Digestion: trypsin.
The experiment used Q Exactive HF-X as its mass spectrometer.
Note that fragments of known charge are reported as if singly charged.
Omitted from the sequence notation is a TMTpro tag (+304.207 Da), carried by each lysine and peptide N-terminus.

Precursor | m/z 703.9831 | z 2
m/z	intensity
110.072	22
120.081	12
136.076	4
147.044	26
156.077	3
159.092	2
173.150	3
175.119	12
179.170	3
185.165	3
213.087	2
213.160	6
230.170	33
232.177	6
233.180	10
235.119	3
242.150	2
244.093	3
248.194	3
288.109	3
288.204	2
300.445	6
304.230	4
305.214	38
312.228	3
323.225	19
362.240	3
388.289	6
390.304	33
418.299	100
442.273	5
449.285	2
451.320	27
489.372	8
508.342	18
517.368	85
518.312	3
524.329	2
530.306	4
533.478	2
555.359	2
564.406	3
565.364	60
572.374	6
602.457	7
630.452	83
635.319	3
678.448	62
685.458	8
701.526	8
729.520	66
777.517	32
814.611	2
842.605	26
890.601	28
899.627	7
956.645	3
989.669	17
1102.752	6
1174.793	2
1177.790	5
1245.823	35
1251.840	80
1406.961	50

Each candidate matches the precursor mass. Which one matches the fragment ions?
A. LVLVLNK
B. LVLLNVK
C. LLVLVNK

LVLVLNK, labeled A.

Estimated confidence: 0.99
Matched peaks: internal VL-CO at 185.165, internal VL at 213.160, tag ion at 305.214, internal VLV at 312.228, a1 at 390.304, b1 at 418.299, y1 at 451.320, a2 at 489.372, b2 at 517.368, y2 at 565.364, a3 at 602.457, b3 at 630.452, y3 at 678.448, a4 at 701.526, b4 at 729.520, y4 at 777.517, a5 at 814.611, b5 at 842.605, y5 at 890.601, b6 at 956.645, y6 at 989.669, precursor at 1406.961